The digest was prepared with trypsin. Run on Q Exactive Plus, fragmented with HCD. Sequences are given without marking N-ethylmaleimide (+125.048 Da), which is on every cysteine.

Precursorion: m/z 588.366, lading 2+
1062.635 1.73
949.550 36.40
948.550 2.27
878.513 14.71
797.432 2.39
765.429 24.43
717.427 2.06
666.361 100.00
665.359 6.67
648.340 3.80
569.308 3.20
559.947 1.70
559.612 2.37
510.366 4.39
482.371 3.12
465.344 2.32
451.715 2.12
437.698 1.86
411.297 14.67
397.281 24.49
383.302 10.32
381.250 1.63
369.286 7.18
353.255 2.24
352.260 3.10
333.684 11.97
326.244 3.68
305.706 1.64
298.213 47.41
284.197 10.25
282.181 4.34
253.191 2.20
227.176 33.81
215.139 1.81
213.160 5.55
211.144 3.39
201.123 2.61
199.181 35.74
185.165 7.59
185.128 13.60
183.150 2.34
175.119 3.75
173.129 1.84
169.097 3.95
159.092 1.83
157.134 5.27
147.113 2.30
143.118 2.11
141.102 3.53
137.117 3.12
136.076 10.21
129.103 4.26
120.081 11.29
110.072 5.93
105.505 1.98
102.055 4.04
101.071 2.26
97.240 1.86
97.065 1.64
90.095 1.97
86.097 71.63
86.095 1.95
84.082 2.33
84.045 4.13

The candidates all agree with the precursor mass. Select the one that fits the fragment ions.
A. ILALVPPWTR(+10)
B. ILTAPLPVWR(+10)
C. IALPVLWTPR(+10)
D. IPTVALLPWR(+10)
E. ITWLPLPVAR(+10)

A; ILALVPPWTR(+10).

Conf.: confident
Identified fragments:
* 185.128 = y1
* 569.308 = y4
* 666.361 = y5
* 333.684 = y5++
* 765.429 = y6
* 878.513 = y7
* 949.550 = y8
* 1062.635 = y9
* 227.176 = b2
* 298.213 = b3
* 411.297 = b4
* 510.366 = b5
* 199.181 = a2
* 383.302 = a4
* 482.371 = a5
* 185.165 = LV-CO internal
* 213.160 = LV internal
* 284.197 = ALV internal
* 381.250 = ALVP internal
* 397.281 = LALV internal
* 86.097 = immonium L/I
* 159.092 = immonium W